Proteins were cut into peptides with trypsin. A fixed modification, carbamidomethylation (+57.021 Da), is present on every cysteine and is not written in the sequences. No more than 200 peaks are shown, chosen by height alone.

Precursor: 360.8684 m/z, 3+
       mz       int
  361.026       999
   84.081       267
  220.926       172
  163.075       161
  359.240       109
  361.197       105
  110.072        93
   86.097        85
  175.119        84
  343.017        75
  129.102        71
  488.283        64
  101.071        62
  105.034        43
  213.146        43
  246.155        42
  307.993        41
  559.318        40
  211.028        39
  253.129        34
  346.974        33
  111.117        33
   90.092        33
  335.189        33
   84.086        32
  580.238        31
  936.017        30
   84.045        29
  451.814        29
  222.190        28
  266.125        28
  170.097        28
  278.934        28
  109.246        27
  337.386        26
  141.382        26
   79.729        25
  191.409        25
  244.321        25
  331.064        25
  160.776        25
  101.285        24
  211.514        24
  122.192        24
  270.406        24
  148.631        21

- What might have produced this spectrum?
  1) KQHQAELAR (0.99)

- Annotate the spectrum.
  175.119: y1
246.155: y2
359.240: y3
488.283: y4
559.318: y5
335.189: y6-H2O²⁺
253.129: b4-NH3²⁺
84.045: imm E-H2O
84.081: imm K-NH3
86.097: imm L/I
101.071: imm Q
110.072: imm H

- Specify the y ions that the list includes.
  y1, y2, y3, y4 and y5.